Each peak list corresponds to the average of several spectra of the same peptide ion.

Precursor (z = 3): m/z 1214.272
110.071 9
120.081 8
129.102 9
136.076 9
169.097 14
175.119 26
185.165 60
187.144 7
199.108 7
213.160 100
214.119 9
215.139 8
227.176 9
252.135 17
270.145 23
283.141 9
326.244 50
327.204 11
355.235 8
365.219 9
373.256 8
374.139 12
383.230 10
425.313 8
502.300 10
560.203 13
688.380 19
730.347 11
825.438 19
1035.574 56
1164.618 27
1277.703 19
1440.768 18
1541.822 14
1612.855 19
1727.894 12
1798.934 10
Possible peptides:
1. VILVNSNPATIM(ox)TDPEMADATYIEPIHWEVVR	about even, 60%
2. VILVNSNPATIMTDPEM(ox)ADATYIEPIHWEVVR	about even, 40%
Protein: Carbamoyl phosphate synthase large chain (carB, P00968)
Protein positions: 44-75
Interpreted peaks for the first candidate:
110.071 9 imm(H)
120.081 8 ?
129.102 9 ?
136.076 9 imm(Y)
169.097 14 PA internal
175.119 26 y1
185.165 60 a2
187.144 7 TI-CO internal
199.108 7 ?
213.160 100 b2
214.119 9 VN internal
215.139 8 TI internal
227.176 9 IL internal
252.135 17 PAT-H2O internal
270.145 23 PAT internal
283.141 9 NPA internal
326.244 50 b3
327.204 11 LVN internal
355.235 8 ?
365.219 9 ?
373.256 8 y3
374.139 12 ?
383.230 10 PATI internal
425.313 8 b4
502.300 10 y4
560.203 13 ?
688.380 19 y5
730.347 11 ?
825.438 19 y6
1035.574 56 y8
1164.618 27 y9
1277.703 19 y10
1440.768 18 y11
1541.822 14 y12
1612.855 19 y13
1727.894 12 y14
1798.934 10 ?

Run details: The origin of the sample is Escherichia coli. The experiment used HCD for fragmentation.